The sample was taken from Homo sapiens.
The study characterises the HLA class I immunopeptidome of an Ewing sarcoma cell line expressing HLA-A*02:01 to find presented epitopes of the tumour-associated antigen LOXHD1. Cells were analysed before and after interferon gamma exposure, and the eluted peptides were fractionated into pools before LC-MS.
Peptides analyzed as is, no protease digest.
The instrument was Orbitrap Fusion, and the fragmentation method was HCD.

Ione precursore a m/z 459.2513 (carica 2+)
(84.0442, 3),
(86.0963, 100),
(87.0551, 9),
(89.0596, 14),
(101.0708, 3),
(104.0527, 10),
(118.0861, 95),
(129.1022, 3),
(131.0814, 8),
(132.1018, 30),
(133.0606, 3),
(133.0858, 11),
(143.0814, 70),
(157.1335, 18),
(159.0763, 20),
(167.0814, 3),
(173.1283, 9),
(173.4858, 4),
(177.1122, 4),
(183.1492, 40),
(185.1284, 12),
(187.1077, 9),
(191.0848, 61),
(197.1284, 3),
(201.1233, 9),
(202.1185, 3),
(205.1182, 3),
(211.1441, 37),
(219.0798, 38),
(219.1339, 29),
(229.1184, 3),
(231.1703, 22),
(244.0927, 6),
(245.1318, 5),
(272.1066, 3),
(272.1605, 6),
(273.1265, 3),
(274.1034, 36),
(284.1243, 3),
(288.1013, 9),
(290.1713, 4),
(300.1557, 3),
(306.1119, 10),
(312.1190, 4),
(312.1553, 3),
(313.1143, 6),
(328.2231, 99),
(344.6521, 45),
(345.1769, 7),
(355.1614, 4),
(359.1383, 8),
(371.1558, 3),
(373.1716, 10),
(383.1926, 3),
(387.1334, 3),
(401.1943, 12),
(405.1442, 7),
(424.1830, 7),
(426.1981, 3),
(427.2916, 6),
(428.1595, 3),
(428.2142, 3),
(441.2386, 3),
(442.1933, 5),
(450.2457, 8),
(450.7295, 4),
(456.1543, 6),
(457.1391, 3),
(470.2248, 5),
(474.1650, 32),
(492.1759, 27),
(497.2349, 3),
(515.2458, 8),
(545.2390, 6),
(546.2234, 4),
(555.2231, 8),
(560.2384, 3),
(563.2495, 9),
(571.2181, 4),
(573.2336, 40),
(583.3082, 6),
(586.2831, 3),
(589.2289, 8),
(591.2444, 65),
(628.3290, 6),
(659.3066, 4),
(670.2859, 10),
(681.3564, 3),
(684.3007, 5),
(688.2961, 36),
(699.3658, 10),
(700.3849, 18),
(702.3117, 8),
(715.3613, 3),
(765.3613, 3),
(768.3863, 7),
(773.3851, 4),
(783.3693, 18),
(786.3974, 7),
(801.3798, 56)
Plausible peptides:
- ALDQSLASL	99%
Calculated mass: 916.4866 Da; Source protein: Myb-binding protein 1A (MYBBP1A, Q9BQG0); Organism: Homo sapiens; Observed mass: 916.488 Da; Order not fixed by the main ion series: A1-L2
Identified fragments:
* 132.1018 = y_1
* 219.1339 = y_2
* 290.1713 = y_3
* 185.1284 = b_2
* 300.1557 = b_3
* 428.2142 = b_4
* 515.2458 = b_5
* 628.3290 = b_6
* 699.3658 = b_7
* 786.3974 = b_8
* 201.1233 = y_2-H2O
* 715.3613 = y_7-H2O
* 497.2349 = b_5-H2O
* 681.3564 = b_7-H2O
* 768.3863 = b_8-H2O
* 157.1335 = a_2
* 272.1605 = a_3
* 450.2457 = precursor-H2O++
* 84.0442 = immonium Q-NH3
* 86.0963 = immonium L/I
* 101.0708 = immonium Q
Probably co-isolated: SMSADVPLV (2+), giving y_1 118.0861, b_2 219.0798, y_2 231.1703, b_3 306.1119, y_3 328.2231, y_4 427.2916, b_5 492.1759, b_6 591.2444, b_7 688.2961, y_7 700.3849, b_8 801.3798